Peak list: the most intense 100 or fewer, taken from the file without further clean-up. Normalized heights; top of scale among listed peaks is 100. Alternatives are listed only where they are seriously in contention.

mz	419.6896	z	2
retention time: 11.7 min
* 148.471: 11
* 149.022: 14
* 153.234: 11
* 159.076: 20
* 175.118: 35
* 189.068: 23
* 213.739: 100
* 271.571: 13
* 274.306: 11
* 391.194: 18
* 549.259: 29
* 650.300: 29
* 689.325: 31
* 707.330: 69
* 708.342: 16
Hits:
  MGTGTSER [99%]
Elemental formula: C31H55N11O14S | Calculated mass: 837.3651 Da | Mass error: -0.5 ppm | Intensity explained: 59% | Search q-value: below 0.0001 | From protein: Mycocerosate synthase (mas, A0ABD4Q2W2) | Position in protein: 1172-1179 | Taxon: Mycobacterium tuberculosis | Precursor neutral mass: 837.365 Da
Matched peaks: 707.330 y7, 175.118 y1, 689.325 y7-18, 549.259 y5, 650.300 y6, 189.068 b2, 159.076 int(GT), 391.194 y3

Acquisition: Sample: Mycobacterium tuberculosis. Sample conditions: material: cells; medium: Middlebrook 7H9 with OADC; extract: whole-cell lysate, in-gel trypsin digest. Proteolysis: trypsin. MS instrument: Q Exactive.